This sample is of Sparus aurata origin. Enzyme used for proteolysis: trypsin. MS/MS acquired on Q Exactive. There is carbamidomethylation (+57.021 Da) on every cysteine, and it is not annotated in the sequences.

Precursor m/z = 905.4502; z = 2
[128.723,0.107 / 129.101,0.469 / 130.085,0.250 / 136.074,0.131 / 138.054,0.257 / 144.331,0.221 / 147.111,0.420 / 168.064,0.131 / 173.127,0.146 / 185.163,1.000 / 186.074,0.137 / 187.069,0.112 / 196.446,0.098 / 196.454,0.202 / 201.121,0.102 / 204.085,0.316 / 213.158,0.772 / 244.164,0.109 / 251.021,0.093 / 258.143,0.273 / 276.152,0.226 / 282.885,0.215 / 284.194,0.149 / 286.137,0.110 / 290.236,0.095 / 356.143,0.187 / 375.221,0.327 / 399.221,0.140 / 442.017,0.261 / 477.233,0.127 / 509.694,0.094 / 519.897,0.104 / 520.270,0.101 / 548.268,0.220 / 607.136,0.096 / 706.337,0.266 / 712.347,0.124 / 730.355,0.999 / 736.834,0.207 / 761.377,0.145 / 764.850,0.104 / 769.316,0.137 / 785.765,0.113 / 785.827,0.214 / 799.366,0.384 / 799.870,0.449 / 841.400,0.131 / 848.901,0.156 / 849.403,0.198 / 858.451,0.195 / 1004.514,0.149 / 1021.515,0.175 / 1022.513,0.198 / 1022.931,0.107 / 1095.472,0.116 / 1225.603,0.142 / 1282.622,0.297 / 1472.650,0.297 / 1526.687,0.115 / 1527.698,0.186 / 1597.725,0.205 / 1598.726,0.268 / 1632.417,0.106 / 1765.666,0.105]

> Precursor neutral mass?
1808.886 Da, from (m/z − 1.00728) × 2.

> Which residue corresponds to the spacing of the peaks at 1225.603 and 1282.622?
Between the peaks lies a gap of 57.019, matching glycine (G), for which the residue mass is 57.021.

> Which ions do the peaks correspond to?
- y1+, 147.111
- y2+, 276.152
- y3+, 375.221
- y6+, 730.355
- y7+, 858.451
- y8+, 1021.515
- y10+, 1225.603
- y11+, 1282.622
- y12++, 706.337
- y13+, 1526.687
- y14+, 1597.725
- y14++, 799.366
- y15++, 848.901
- b2+, 213.158
- b3+, 284.194
- b4+, 399.221
- y1-H2O+, 129.101
- y1-NH3+, 130.085
- y2-H2O+, 258.143
- y6-H2O+, 712.347
- a2+, 185.163
- int(AD), 187.069
- int(VAD), 286.137
- int(PEE), 356.143
- Imm-Y, 136.074
- y14++ iso1, 799.870
- y15++ iso1, 849.403
- y8+ iso1, 1022.513
- y13+ iso1, 1527.698
- y14+ iso1, 1598.726

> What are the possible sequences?
#1 LVADEGGFYKPEEVEK [99%]

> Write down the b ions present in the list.
b2, b3 and b4.

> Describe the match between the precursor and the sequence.
The error is +1.4 ppm, given a calculated m/z of 905.4489.